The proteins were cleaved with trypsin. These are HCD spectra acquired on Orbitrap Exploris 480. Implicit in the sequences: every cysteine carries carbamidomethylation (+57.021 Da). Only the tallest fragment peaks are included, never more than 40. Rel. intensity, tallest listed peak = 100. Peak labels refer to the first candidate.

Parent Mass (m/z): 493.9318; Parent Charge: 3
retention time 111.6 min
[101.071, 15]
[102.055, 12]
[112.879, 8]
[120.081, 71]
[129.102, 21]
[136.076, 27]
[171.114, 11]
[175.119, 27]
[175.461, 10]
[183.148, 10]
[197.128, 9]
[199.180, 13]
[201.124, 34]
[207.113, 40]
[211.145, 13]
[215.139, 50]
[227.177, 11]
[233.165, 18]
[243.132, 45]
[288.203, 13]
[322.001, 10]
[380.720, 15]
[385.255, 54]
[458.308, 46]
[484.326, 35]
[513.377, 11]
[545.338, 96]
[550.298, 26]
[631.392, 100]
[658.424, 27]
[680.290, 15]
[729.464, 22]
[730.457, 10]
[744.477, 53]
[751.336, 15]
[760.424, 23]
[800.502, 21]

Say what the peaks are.
175.12: y1 +R
288.20: y2 +I
458.31: y4 +GL
545.34: y5 +S
658.42: y6 +I
729.46: y7 +A
800.50: y8 +A
680.29: b7
751.34: b8 +A
207.11: a2
120.08: imm. F

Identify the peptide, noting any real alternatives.
SFDSSGVAAISGLIR
Assignment confidence: 0.99
Close rivals: -

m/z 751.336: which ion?
m/z 751.336 is b8: the first 8 residues (SFDSSGVA), charge 1+.

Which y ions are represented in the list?
y1, y2, y4, y5, y6, y7 and y8.

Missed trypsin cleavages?
Count: 0.

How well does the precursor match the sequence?
The theoretical value, m/z 493.9316, yields a relative error of +0.4 ppm.